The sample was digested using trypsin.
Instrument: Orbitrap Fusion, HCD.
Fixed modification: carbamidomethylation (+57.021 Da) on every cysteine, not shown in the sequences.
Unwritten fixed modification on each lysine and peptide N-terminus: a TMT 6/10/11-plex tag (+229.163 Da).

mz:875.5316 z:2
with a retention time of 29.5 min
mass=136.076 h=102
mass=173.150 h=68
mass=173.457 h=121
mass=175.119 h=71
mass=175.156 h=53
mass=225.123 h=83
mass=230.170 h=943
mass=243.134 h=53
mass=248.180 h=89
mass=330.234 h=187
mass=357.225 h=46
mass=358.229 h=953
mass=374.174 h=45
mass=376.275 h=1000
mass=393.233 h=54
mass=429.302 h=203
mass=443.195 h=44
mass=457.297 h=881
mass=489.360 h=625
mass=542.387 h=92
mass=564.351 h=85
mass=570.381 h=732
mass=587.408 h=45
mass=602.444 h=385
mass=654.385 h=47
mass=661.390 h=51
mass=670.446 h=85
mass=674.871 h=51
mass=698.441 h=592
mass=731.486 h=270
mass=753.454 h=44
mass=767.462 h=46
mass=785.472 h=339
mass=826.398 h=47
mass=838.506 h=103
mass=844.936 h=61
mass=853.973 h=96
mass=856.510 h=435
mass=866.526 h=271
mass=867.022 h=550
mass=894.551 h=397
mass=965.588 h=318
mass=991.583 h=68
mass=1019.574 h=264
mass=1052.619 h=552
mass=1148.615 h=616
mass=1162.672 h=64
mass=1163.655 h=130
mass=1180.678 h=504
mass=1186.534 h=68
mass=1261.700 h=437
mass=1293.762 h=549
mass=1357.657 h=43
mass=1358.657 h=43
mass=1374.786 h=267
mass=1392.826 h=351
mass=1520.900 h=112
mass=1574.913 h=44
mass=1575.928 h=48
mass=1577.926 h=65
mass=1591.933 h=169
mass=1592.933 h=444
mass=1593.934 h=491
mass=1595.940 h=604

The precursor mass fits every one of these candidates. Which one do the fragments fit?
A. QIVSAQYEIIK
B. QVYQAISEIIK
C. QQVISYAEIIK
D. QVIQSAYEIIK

QVIQSAYEIIK, labeled D.

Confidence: 99%
Marked peaks:
- 376.275: y1
- 489.360: y2
- 602.444: y3
- 731.486: y4
- 894.551: y5
- 965.588: y6
- 1052.619: y7
- 1180.678: y8
- 1293.762: y9
- 1392.826: y10
- 358.229: b1
- 457.297: b2
- 570.381: b3
- 698.441: b4
- 785.472: b5
- 856.510: b6
- 1019.574: b7
- 1148.615: b8
- 1261.700: b9
- 1374.786: b10
- 1162.672: y8-H2O
- 1163.655: y8-NH3
- 767.462: b5-H2O
- 838.506: b6-H2O
- 330.234: a1
- 429.302: a2
- 542.387: a3
- 670.446: a4
- 991.583: a7
- 866.526: precursor-H2O^2+
- 867.022: precursor-NH3^2+
- 225.123: int EI-H2O
- 243.134: int EI
- 136.076: imm(Y)
- 230.170: cleaved tag